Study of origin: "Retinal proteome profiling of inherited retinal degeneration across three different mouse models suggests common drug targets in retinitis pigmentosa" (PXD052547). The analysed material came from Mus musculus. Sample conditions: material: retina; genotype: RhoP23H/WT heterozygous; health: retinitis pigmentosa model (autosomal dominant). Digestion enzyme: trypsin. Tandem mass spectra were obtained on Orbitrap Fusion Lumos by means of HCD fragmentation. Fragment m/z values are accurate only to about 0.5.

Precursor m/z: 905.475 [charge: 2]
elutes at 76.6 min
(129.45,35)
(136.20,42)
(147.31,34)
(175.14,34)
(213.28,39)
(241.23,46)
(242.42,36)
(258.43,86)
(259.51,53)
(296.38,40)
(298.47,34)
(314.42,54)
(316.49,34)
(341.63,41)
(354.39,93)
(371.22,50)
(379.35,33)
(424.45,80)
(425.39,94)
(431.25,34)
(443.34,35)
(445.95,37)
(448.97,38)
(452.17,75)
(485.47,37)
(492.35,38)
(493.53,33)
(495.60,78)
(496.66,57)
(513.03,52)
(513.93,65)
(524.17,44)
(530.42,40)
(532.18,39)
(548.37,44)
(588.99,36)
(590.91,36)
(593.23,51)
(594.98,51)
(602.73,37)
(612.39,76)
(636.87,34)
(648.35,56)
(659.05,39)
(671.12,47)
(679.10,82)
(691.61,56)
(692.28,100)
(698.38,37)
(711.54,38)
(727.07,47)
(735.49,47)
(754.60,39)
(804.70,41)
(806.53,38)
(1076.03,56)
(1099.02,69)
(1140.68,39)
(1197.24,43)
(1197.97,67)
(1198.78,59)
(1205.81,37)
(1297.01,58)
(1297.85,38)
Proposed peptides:
- QELAAVVYETNVLGFR via the M+1 peak (prob. 40%)
- QELAAVVYETN[+0.9840]VLGFR (prob. 15%)
- Q[+0.9840]ELAAVVYETNVLGFR (prob. 15%)
Peak identities for the leading candidate:
(129.45,35) [unknown]
(136.20,42) [Imm-Y]
(147.31,34) [unknown]
(175.14,34) [unknown]
(213.28,39) [unknown]
(241.23,46) [unknown]
(242.42,36) [unknown]
(258.43,86) [b(2)]
(259.51,53) [unknown]
(296.38,40) [unknown]
(298.47,34) [unknown]
(314.42,54) [unknown]
(316.49,34) [unknown]
(341.63,41) [unknown]
(354.39,93) [unknown]
(371.22,50) [unknown]
(379.35,33) [y(3)]
(424.45,80) [b(4)-H2O]
(425.39,94) [unknown]
(431.25,34) [unknown]
(443.34,35) [unknown]
(445.95,37) [unknown]
(448.97,38) [unknown]
(452.17,75) [unknown]
(485.47,37) [unknown]
(492.35,38) [unknown]
(493.53,33) [unknown]
(495.60,78) [b(5)-H2O]
(496.66,57) [unknown]
(513.03,52) [unknown]
(513.93,65) [unknown]
(524.17,44) [unknown]
(530.42,40) [unknown]
(532.18,39) [unknown]
(548.37,44) [unknown]
(588.99,36) [unknown]
(590.91,36) [unknown]
(593.23,51) [unknown]
(594.98,51) [unknown]
(602.73,37) [unknown]
(612.39,76) [unknown]
(636.87,34) [unknown]
(648.35,56) [unknown]
(659.05,39) [unknown]
(671.12,47) [unknown]
(679.10,82) [unknown]
(691.61,56) [unknown]
(692.28,100) [unknown]
(698.38,37) [unknown]
(711.54,38) [b(7)]
(727.07,47) [unknown]
(735.49,47) [unknown]
(754.60,39) [unknown]
(804.70,41) [unknown]
(806.53,38) [y(7)]
(1076.03,56) [unknown]
(1099.02,69) [y(9)]
(1140.68,39) [unknown]
(1197.24,43) [unknown]
(1197.97,67) [y(10)]
(1198.78,59) [y(10)+i]
(1205.81,37) [unknown]
(1297.01,58) [y(11)]
(1297.85,38) [y(11)+i]